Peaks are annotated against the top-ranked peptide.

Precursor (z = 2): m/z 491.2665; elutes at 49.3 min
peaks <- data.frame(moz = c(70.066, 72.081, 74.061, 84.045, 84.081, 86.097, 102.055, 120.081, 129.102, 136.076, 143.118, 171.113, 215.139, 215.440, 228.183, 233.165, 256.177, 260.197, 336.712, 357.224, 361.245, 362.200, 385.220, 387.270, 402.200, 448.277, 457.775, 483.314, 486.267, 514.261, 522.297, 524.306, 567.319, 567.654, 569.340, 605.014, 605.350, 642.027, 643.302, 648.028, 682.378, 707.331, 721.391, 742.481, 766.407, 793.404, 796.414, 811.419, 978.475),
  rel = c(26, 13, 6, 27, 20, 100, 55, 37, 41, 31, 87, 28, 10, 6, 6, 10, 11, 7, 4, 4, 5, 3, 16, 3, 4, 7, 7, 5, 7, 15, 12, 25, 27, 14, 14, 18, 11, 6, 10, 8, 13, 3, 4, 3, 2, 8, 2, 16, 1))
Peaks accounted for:
  260.197 y2
  361.245 y3
  448.277 y4
  682.378 y6
  811.419 y7
  171.113 b2
  129.102 y1-H2O
  793.404 y7-H2O
  143.118 a2
  74.061 immonium T
  84.045 immonium E-H2O
  84.081 immonium K-NH3
  86.097 immonium L/I
  102.055 immonium E
  120.081 immonium F
Proposed sequence: GLESFSTLK
Confidence: very strong
Alternatives: none in contention
Chemical formula: C44H72N10O15 | Mass error: +0.6 ppm | From protein: Little elongation complex subunit 1 (Ice1, E9Q286) | Protein's organism: Mus musculus

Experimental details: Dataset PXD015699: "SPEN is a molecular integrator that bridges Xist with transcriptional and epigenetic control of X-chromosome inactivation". The sample was taken from Mus musculus. Sample conditions: material: nuclear extract; extract: GFP-trap immunoprecipitate. The digesting enzyme was trypsin. Mass spectrometer: Q Exactive HF-X. Fragmentation method: HCD.